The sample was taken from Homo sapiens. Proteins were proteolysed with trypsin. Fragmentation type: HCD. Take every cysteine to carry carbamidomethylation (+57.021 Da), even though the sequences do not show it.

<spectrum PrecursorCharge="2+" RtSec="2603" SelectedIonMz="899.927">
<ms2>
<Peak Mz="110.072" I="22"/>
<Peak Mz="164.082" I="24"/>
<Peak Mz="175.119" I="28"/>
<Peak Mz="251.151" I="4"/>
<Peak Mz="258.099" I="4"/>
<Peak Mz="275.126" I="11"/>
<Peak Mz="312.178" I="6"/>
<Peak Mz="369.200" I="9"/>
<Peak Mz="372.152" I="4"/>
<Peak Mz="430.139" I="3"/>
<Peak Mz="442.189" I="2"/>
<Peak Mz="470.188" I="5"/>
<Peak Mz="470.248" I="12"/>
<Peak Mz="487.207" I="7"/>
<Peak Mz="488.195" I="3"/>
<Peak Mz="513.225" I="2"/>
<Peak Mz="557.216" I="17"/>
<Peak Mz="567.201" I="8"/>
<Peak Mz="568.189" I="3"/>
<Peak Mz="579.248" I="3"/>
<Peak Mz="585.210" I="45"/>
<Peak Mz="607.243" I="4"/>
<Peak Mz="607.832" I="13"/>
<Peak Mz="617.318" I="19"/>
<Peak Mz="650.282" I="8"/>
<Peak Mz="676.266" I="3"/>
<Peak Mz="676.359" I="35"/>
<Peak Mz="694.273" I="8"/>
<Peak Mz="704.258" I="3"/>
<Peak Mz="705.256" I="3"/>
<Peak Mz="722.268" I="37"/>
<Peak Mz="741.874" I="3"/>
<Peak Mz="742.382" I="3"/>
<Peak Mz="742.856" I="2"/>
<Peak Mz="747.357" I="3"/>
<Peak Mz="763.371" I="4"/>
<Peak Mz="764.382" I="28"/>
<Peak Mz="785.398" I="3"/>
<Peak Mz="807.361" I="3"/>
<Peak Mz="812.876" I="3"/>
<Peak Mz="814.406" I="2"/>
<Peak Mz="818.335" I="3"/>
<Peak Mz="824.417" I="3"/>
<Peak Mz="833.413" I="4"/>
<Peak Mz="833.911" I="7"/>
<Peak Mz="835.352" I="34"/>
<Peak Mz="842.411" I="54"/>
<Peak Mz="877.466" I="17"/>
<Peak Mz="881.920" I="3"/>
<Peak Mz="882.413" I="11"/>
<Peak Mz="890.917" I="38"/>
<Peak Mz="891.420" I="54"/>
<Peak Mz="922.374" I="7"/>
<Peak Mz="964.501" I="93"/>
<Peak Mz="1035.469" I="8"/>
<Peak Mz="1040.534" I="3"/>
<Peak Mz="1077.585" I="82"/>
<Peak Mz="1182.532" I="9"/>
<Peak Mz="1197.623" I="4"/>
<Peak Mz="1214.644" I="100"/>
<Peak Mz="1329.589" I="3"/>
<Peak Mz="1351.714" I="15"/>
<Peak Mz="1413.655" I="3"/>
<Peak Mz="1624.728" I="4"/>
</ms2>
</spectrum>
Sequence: N[Deamidated]GGSMHHLSLFFTGHR - near certain
PTMs: deamidation on N1; Formula: C79H115N25O22S; Matched intensity: 89%; Bond coverage: 14 of 15; Protein match: Regulator of G-protein signaling 3 (RGS3, P49796); Position in protein: 989-1004; Species: Homo sapiens
Ions assigned: 110.072 imm H; 175.119 y1; 251.151 int HL; 275.126 int HH; 312.178 y2; 369.200 y3; 430.139 b5-H2O; 470.248 y4; 557.216 a6; 567.201 b6-H2O; 568.189 b6-NH3; 585.210 b6; 607.832 y10 2+; 617.318 y5; 676.359 y11 2+; 694.273 a7; 704.258 b7-H2O; 722.268 b7; 741.874 y12 2+; 742.382 y12 2+ isotope; 747.357 y6-NH3; 764.382 y6; 785.398 y13 2+; 807.361 a8; 812.876 b15 2+; 818.335 b8-NH3; 833.413 y15-H2O 2+; 833.911 y15-NH3 2+; 835.352 b8; 842.411 y15 2+; 877.466 y7; 890.917 precursor-H2O 2+; 891.420 precursor-NH3 2+; 922.374 b9; 964.501 y8; 1035.469 b10; 1077.585 y9; 1182.532 b11; 1197.623 y10-NH3; 1214.644 y10; 1329.589 b12; 1351.714 y11; 1624.728 b15